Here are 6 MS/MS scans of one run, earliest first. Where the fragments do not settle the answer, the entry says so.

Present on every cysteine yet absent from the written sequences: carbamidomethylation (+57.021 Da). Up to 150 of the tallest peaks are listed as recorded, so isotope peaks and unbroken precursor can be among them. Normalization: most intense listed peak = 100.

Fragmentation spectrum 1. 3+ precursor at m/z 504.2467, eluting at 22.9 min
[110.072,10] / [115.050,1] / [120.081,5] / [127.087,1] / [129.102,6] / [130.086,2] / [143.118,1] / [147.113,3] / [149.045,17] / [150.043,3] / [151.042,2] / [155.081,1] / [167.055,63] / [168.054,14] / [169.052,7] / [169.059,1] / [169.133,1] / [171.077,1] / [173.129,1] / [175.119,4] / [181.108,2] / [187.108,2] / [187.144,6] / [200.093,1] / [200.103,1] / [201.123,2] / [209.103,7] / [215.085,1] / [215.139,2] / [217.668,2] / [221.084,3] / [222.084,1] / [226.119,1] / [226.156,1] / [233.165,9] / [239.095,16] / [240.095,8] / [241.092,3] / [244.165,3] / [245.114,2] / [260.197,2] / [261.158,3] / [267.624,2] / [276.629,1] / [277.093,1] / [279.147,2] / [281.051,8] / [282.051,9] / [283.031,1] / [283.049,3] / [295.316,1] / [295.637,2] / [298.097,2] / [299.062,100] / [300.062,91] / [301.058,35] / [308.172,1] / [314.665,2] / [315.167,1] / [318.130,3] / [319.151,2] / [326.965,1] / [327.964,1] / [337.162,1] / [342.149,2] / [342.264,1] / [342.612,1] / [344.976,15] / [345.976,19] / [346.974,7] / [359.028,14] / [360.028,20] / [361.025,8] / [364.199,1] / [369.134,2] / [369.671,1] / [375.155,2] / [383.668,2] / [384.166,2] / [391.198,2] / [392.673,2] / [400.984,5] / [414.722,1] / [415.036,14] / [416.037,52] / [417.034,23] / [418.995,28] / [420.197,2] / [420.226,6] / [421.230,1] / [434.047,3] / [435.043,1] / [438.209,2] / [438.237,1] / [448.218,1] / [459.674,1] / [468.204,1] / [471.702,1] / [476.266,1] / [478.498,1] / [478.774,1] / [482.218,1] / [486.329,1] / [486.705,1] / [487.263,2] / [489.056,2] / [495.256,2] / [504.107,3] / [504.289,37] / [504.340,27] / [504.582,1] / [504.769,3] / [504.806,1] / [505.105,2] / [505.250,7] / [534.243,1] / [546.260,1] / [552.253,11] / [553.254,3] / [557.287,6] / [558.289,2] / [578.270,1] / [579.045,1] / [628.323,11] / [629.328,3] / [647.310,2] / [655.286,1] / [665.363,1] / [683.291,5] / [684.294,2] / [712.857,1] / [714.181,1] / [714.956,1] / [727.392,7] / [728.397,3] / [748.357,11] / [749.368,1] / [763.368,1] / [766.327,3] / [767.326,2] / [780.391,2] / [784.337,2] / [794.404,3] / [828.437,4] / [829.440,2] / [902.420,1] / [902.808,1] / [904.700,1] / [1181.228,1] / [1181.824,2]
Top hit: HAQTNMTVAHCLK (0.90)
Peak assignments: 147.113: y1; 260.197: y2; 420.226: y3; 557.287: y4; 279.147: y4++; 628.323: y5; 314.665: y5++; 727.392: y6; 364.199: y6++; 828.437: y7; 414.722: y7++; 209.103: b2; 337.162: b3; 438.209: b4; 552.253: b5; 276.629: b5++; 683.291: b6; 342.149: b6++; 784.337: b7; 392.673: b7++; 546.260: b10++; 129.102: y1-H2O; 130.086: y1-NH3; 319.151: b3-H2O; 420.197: b4-H2O; 534.243: b5-H2O; 267.624: b5-H2O++; 766.327: b7-H2O; 383.668: b7-H2O++; 181.108: a2; 110.072: immonium H; 315.167: y5++ 13C; 384.166: b7-H2O++ 13C; 421.230: y3 13C; 553.254: b5 13C; 558.289: y4 13C; 629.328: y5 13C; 684.294: b6 13C; 728.397: y6 13C; 767.326: b7-H2O 13C; 829.440: y7 13C

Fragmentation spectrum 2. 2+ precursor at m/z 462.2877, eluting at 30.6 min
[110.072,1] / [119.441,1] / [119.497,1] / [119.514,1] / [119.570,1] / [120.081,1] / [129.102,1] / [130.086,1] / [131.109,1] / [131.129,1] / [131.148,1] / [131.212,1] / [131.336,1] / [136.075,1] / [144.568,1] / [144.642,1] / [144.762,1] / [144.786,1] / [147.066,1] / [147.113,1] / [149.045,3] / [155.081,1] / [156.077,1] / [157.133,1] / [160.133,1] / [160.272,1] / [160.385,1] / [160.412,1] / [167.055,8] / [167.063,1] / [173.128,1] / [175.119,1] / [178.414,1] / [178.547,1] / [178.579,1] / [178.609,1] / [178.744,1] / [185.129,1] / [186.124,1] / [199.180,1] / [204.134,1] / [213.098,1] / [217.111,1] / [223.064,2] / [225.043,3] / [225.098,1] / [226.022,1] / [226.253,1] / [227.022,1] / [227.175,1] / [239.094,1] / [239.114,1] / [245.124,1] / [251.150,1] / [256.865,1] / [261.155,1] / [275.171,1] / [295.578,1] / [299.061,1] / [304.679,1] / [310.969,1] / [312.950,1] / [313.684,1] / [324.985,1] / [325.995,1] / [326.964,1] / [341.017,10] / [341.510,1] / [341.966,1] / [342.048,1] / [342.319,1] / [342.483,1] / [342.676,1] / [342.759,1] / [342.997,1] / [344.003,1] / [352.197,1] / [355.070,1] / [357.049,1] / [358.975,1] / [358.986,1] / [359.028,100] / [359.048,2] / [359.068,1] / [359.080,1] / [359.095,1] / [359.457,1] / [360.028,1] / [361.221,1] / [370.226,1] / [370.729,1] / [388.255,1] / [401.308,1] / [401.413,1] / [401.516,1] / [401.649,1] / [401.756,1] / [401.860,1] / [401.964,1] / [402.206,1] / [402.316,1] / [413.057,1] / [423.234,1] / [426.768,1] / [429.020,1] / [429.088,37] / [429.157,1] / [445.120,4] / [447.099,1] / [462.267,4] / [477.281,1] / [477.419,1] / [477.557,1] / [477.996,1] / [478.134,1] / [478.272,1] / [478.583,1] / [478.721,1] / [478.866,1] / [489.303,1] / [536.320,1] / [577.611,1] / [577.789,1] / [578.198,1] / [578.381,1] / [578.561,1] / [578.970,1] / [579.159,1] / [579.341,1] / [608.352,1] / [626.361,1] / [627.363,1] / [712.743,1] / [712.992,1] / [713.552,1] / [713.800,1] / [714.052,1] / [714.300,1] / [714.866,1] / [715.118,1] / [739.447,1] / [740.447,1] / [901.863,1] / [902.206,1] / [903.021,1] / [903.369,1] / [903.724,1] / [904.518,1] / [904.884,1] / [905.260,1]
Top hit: ALIHTIAGK (0.60)
Peak assignments: 147.113: y1; 204.134: y2; 275.171: y3; 388.255: y4; 489.303: y5; 626.361: y6; 313.684: y6++; 739.447: y7; 370.226: y7++; 426.768: y8++; 185.129: b2; 536.320: b5; 129.102: y1-H2O; 130.086: y1-NH3; 186.124: y2-H2O; 608.352: y6-H2O; 304.679: y6-H2O++; 361.221: y7-H2O++; 157.133: a2; 110.072: immonium H; 370.729: y7++ 13C; 627.363: y6 13C; 740.447: y7 13C

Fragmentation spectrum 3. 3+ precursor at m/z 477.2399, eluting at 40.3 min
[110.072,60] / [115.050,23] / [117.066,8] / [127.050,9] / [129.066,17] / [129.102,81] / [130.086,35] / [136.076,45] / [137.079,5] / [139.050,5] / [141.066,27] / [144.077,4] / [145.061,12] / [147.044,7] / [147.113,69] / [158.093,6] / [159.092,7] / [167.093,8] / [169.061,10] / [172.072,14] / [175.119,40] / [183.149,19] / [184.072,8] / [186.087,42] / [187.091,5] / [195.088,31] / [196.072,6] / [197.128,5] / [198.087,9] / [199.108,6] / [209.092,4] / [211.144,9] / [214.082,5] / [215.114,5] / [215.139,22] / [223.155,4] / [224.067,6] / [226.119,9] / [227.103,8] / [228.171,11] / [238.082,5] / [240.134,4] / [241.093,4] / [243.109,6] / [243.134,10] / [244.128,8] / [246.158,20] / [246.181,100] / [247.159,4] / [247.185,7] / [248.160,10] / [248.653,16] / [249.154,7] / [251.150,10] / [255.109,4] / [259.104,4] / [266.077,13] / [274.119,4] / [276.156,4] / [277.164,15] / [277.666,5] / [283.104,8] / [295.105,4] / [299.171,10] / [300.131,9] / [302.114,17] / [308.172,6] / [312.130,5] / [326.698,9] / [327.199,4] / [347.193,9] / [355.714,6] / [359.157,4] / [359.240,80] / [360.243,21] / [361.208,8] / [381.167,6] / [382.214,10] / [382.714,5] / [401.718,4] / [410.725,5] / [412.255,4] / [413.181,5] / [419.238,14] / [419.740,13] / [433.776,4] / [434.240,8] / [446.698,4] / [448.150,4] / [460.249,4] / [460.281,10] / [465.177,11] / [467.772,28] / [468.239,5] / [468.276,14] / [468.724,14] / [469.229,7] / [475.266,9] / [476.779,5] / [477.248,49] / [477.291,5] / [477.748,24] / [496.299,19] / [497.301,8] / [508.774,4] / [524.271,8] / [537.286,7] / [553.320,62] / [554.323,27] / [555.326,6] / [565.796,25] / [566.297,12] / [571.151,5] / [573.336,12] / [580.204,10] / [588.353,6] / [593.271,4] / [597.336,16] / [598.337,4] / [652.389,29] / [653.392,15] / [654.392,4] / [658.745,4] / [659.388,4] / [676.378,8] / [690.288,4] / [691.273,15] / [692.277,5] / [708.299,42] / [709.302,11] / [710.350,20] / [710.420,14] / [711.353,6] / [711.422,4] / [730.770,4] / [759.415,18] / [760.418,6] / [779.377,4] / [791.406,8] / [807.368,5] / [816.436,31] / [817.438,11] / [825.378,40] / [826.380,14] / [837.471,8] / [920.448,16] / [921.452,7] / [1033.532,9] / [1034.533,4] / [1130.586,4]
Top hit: NGQPLEDK(gg)WTK (0.90)
Peak assignments: 147.113: y1; 248.160: y2; 434.240: y3; 676.378: y4; 791.406: y5; 920.448: y6; 1033.532: y7; 1130.586: y8; 565.796: y8++; 172.072: b2; 300.131: b3; 129.102: y1-H2O; 130.086: y1-NH3; 283.104: b3-NH3; 144.077: a2; 159.092: immonium W; 566.297: y8++ 13C; 921.452: y6 13C; 1034.533: y7 13C
Probably mixed in: HGWLVADR (2+), giving 175.119: y1; 195.088: b2; 381.167: b3; 460.249: y4; 573.336: y5; 759.415: y6; 816.436: y7

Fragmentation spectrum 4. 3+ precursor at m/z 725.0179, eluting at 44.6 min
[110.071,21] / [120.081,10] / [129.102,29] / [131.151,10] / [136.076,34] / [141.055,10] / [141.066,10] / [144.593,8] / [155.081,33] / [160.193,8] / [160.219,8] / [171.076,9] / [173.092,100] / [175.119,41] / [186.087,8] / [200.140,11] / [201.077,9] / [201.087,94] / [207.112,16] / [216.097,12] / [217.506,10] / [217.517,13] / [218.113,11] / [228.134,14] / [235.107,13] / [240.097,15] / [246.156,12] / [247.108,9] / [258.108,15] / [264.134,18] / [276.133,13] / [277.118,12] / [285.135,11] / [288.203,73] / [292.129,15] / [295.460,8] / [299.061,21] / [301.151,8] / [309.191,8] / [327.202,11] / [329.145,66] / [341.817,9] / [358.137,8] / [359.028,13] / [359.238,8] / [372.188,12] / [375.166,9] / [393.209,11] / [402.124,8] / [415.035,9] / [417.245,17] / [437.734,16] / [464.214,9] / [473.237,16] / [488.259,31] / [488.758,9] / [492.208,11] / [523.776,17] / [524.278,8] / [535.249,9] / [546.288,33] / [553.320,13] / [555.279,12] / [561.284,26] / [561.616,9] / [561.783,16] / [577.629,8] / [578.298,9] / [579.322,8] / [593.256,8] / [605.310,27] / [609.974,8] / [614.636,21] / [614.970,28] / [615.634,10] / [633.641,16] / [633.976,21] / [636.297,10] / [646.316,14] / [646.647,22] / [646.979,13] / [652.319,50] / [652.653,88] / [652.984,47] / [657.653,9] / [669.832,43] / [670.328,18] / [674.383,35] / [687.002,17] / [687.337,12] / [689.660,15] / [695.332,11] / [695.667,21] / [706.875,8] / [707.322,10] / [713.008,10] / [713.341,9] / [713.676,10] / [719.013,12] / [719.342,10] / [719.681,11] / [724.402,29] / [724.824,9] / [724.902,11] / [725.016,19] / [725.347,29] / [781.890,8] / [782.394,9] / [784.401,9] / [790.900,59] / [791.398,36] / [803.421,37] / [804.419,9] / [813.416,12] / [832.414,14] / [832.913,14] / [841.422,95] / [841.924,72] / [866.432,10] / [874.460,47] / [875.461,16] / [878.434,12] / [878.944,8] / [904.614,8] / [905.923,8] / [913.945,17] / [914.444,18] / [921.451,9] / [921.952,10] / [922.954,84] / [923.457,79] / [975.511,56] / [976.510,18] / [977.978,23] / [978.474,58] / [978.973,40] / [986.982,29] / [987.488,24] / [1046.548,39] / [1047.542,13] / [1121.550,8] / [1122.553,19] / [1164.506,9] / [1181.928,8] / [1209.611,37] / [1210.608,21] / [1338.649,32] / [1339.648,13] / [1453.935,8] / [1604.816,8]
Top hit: AEQYTK(gg)EYATAEKEEIR (0.99)
Peak assignments: 175.119: y1; 288.203: y2; 417.245: y3; 546.288: y4; 674.383: y5; 803.421: y6; 874.460: y7; 437.734: y7++; 975.511: y8; 488.259: y8++; 1046.548: y9; 523.776: y9++; 1209.611: y10; 605.310: y10++; 1338.649: y11; 669.832: y11++; 790.900: y12++; 841.422: y13++; 922.954: y14++; 986.982: y15++; 201.087: b2; 329.145: b3; 492.208: b4; 593.256: b5; 393.209: y6-H2O++; 781.890: y12-H2O++; 832.414: y13-H2O++; 913.945: y14-H2O++; 977.978: y15-H2O++; 978.474: y15-NH3++; 173.092: a2; 301.151: a3; 464.214: a4; 719.013: parent-H2O+++; 725.016: parent+++; 207.112: int. YA-CO; 235.107: int. YA; 240.097: int. EQ-H2O; 258.108: int. EQ; 264.134: int. QY-CO; 292.129: int. QY; 372.188: int. K(gg)E; 473.237: int. TK(gg)E; 535.249: int. K(gg)EY; 636.297: int. YTK(gg)E; 136.076: immonium Y; 488.758: y8++ 13C; 524.278: y9++ 13C; 670.328: y11++ 13C; 719.342: parent-H2O+++ 13C; 719.681: parent-H2O+++ 13C2; 725.347: parent+++ 13C; 782.394: y12-H2O++ 13C; 791.398: y12++ 13C; 804.419: y6 13C; 832.913: y13-H2O++ 13C; 841.924: y13++ 13C; 875.461: y7 13C; 914.444: y14-H2O++ 13C; 923.457: y14++ 13C; 976.510: y8 13C; 978.973: y15-NH3++ 13C; 987.488: y15++ 13C; 1047.542: y9 13C; 1210.608: y10 13C; 1339.648: y11 13C

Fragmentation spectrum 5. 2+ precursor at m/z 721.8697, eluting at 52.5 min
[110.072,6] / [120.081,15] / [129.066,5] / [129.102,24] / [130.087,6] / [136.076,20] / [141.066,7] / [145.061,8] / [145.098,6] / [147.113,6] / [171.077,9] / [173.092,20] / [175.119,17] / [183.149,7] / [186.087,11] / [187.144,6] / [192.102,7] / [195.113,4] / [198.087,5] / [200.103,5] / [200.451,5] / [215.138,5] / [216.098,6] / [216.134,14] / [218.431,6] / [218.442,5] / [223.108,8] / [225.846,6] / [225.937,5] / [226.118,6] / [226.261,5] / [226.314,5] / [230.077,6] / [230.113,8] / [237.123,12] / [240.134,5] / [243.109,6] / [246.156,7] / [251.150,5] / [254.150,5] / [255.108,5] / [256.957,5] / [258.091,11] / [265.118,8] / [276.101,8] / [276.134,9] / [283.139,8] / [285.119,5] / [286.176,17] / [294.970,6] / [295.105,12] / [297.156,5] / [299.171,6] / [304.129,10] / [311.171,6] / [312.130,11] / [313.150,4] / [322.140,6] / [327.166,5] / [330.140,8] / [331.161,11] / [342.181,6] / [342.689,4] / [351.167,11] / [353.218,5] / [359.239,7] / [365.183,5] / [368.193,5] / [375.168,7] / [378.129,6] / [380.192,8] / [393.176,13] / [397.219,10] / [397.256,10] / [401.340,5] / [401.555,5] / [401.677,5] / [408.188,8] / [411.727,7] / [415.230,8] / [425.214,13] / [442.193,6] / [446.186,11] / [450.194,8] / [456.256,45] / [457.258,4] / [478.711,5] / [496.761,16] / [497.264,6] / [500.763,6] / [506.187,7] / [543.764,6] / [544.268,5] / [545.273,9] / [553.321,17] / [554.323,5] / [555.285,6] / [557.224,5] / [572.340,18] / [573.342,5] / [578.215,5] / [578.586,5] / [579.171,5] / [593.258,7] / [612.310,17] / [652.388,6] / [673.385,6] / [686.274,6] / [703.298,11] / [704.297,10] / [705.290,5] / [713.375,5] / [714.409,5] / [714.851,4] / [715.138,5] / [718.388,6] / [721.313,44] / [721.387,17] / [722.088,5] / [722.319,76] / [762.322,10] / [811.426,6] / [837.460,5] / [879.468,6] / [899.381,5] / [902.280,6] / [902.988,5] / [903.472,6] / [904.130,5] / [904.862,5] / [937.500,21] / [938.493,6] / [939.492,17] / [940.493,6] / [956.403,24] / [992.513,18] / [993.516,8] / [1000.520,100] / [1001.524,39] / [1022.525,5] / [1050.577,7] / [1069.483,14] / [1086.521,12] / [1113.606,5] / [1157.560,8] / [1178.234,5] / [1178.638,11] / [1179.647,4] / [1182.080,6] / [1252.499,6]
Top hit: TALAM(ox)GADDAIHIK (0.90)
Peak assignments: 147.113: y1; 397.256: y3; 811.426: y7; 939.492: y9; 1086.521: y10; 543.764: y10++; 1157.560: y11; 173.092: b2; 286.176: b3; 129.102: y1-H2O; 130.087: y1-NH3; 397.219: y7-H2O++; 1022.525: y10-CH4SO; 145.098: a2; 110.072: immonium H; 544.268: y10++ 13C; 940.493: y9 13C

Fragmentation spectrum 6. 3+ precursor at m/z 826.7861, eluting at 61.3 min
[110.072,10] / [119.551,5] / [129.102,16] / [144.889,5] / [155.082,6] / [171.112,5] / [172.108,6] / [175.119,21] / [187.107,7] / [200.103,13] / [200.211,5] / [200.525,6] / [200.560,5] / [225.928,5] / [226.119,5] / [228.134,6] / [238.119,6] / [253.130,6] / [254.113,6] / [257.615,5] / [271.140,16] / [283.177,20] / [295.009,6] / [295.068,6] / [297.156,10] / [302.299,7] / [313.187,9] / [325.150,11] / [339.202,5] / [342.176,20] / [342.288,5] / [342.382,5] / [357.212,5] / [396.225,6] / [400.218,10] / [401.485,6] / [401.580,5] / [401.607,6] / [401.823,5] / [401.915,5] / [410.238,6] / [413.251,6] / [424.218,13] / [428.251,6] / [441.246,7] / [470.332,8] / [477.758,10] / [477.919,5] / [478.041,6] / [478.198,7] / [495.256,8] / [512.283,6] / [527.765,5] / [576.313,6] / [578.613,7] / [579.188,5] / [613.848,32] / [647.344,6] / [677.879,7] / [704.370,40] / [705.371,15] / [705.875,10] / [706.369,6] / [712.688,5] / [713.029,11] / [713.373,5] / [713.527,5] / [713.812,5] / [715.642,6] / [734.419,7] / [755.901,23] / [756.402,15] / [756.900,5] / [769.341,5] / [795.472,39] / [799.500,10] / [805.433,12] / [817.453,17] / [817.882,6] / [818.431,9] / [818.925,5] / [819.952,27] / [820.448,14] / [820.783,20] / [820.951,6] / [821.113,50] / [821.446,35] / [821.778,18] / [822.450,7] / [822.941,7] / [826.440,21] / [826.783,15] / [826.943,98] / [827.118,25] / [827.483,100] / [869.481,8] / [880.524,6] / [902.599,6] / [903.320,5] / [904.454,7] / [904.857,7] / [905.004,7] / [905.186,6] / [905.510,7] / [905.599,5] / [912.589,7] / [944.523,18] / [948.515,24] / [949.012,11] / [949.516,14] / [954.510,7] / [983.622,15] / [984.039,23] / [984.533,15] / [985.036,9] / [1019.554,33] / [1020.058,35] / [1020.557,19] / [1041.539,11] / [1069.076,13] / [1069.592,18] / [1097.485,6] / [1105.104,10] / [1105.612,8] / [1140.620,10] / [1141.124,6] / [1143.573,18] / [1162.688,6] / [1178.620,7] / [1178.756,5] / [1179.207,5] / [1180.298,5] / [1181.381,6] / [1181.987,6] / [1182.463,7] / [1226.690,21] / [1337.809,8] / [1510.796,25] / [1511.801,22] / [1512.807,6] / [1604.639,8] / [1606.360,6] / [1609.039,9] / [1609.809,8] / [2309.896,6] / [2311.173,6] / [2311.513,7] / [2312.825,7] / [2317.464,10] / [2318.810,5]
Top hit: QAAAVAASAVKPTASLSHLGAATSAAR (0.99)
Peak assignments: 175.119: y1; 576.313: y6; 647.344: y7; 704.370: y8; 817.453: y9; 954.510: y10; 477.758: y10++; 1041.539: y11; 1510.796: y16; 755.901: y16++; 819.952: y17++; 869.481: y18++; 905.004: y19++; 948.515: y20++; 984.039: y21++; 1019.554: y22++; 1069.076: y23++; 200.103: b2; 271.140: b3; 342.176: b4; 441.246: b5; 512.283: b6; 400.218: y9-H2O++; 253.130: b3-H2O; 254.113: b3-NH3; 325.150: b4-NH3; 424.218: b5-NH3; 495.256: b6-NH3; 822.941: b18-NH3++; 172.108: a2; 413.251: a5; 821.113: parent-NH3+++; 826.783: parent+++; 171.112: int. AV; 313.187: int. AAAV; 110.072: immonium H; 705.371: y8 13C; 706.369: y8 13C2; 756.402: y16++ 13C; 756.900: y16++ 13C2; 820.448: y17++ 13C; 820.951: y17++ 13C2; 821.446: parent-NH3+++ 13C; 821.778: parent-NH3+++ 13C2; 827.118: parent+++ 13C; 905.510: y19++ 13C; 949.012: y20++ 13C; 949.516: y20++ 13C2; 984.533: y21++ 13C; 985.036: y21++ 13C2; 1020.058: y22++ 13C; 1020.557: y22++ 13C2; 1511.801: y16 13C; 1512.807: y16 13C2

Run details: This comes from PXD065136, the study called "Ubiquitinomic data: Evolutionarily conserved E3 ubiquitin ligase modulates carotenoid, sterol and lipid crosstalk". Sample organism: Phaffia rhodozyma. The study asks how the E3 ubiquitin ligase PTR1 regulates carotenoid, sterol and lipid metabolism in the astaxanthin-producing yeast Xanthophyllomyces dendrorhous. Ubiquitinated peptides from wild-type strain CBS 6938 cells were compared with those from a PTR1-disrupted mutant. Sample conditions: strain: CBS 6938; genotype: wild type; material: cells; time: 12 h culture; extract: K-ε-GG ubiquitin remnant peptide enrichment. The digestion used trypsin. Instrument: Q Exactive HF-X (fragmentation by HCD).